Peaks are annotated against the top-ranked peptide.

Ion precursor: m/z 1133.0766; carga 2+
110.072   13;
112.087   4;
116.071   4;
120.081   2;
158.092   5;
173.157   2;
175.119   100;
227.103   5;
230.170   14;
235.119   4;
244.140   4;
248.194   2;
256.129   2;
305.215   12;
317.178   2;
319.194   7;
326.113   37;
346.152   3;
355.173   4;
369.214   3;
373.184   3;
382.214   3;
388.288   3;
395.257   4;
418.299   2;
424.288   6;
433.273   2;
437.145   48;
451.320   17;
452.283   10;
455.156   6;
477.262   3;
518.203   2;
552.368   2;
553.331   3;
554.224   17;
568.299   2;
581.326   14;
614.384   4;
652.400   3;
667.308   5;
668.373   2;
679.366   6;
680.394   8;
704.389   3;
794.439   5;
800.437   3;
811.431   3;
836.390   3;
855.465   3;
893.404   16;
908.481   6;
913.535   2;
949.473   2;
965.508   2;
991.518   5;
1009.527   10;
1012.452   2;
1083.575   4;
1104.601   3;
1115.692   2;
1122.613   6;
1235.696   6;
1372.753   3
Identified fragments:
y1 +R	175.119
y2 +C(+47.98)	326.113
y3 +E	455.156
y4 +V	554.224
y5 +I	667.308
y7 +PE	893.404
b1 +(+304.21)-F	452.283
b2 +E	581.326
b3 +V	680.394
b4 +N	794.439
b5 +N	908.481
b6 +T	1009.527
b7 +I	1122.613
b8 +L	1235.696
b9 +H	1372.753
y1-NH3	158.092
y3-H2O	437.145
y8-H2O	1012.452
b6-H2O	991.518
b7-H2O	1104.601
a1	424.288
a2	553.331
a3	652.400
int(PE)	227.103
int(HP)	235.119
int(PEIVE)	568.299
imm H	110.072
imm R-NH3	112.087
imm F	120.081
whole tag	305.215
Ranking:
1. (+304.21)-FEVNNTILHPEIVEC(+47.98)R (confidence 0.90)
Cleavages seen: 14 of 15; From protein: Xaa-Pro dipeptidase (PEPD, P12955); Organism: Homo sapiens; Precursor neutral mass: 2264.139 Da

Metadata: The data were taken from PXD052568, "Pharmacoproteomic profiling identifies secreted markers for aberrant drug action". The sample comes from Homo sapiens. Sample conditions: strain: HepaRG. Proteins were subjected to digestion with trypsin.